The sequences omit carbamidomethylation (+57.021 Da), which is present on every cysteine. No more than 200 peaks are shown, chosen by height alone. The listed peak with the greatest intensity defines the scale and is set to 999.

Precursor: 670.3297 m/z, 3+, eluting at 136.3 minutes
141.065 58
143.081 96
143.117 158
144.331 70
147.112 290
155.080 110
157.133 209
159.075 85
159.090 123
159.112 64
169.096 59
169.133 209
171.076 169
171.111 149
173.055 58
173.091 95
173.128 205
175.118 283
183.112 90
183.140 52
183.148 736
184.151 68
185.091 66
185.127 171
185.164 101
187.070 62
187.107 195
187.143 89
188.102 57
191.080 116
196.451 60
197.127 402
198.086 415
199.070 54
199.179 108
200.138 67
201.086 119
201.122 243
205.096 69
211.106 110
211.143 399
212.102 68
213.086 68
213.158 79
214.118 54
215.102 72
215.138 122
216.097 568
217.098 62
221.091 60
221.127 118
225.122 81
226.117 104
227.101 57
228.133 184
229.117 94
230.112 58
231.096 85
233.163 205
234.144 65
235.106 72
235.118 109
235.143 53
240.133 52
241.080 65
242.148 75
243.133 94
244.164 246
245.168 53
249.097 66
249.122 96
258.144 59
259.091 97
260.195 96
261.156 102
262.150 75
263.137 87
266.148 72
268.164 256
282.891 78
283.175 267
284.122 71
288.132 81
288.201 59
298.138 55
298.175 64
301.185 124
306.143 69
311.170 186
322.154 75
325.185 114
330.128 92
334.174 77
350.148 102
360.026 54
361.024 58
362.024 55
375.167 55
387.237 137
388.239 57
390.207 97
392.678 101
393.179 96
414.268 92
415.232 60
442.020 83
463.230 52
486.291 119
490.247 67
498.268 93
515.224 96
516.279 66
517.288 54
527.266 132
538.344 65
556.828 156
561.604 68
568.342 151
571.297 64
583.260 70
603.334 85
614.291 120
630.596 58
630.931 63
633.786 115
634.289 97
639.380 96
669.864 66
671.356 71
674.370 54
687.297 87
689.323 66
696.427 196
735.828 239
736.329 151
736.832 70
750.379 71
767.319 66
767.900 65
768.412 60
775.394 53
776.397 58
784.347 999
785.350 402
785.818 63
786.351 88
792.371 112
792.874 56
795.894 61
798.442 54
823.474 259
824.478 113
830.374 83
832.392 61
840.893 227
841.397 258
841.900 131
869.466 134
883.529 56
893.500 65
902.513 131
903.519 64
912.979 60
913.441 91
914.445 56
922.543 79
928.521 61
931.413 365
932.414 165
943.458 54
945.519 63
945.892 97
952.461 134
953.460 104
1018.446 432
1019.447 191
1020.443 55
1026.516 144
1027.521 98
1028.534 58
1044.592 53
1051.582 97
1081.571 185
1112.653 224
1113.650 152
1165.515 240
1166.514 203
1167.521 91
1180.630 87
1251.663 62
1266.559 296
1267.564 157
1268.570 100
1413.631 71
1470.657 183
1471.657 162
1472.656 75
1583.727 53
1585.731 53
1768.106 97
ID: GASLPLGFTFSFPCHQSR
Confidence in the match: 0.99
Lower-ranked matches: none close
Modified residues: only the fixed ones; Mass error: +2.4 ppm; Share of listed intensity explained: 35%; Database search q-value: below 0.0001; Organism: Sparus aurata; Neutral mass: 2007.967 Da; Residues whose order the peaks leave open: G1-S3
What each peak is: 175.118 (y1+), 188.102 (a3+), 198.086 (b3-H2O+), 216.097 (b3+), 217.098 (b3+ isotope), 262.150 (y2+), 268.164 (PLG internal), 288.132 (GFT-H2O internal), 298.175 (SLP internal), 306.143 (GFT internal), 311.170 (b4-H2O+), 390.207 (y3+), 392.678 (y6++), 393.179 (y6++ isotope), 415.232 (PLGF internal), 516.279 (PLGFT internal), 527.266 (y4+), 583.260 (y9++), 633.786 (y10++), 634.289 (y10++ isotope), 687.297 (y5+), 735.828 (y12++), 736.329 (y12++ isotope), 736.832 (y12++ 2nd isotope), 767.319 (y6-NH3+), 784.347 (y6+), 785.350 (y6+ isotope), 786.351 (y6+ 2nd isotope), 792.371 (y13++), 792.874 (y13++ isotope), 840.893 (y14++), 841.397 (y14++ isotope), 841.900 (y14++ 2nd isotope), 931.413 (y7+), 932.414 (y7+ isotope), 1018.446 (y8+), 1019.447 (y8+ isotope), 1020.443 (y8+ 2nd isotope), 1165.515 (y9+), 1166.514 (y9+ isotope), 1167.521 (y9+ 2nd isotope), 1266.559 (y10+), 1267.564 (y10+ isotope), 1268.570 (y10+ 2nd isotope), 1413.631 (y11+), 1470.657 (y12+), 1471.657 (y12+ isotope), 1472.656 (y12+ 2nd isotope), 1583.727 (y13+)

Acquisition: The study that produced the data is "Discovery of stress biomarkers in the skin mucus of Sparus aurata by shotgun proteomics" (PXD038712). In terms of species, the sample is from Sparus aurata. Experimental condition: material: skin mucus; treatment: repeated net-handling. The enzyme used for digestion was trypsin. Run on Q Exactive.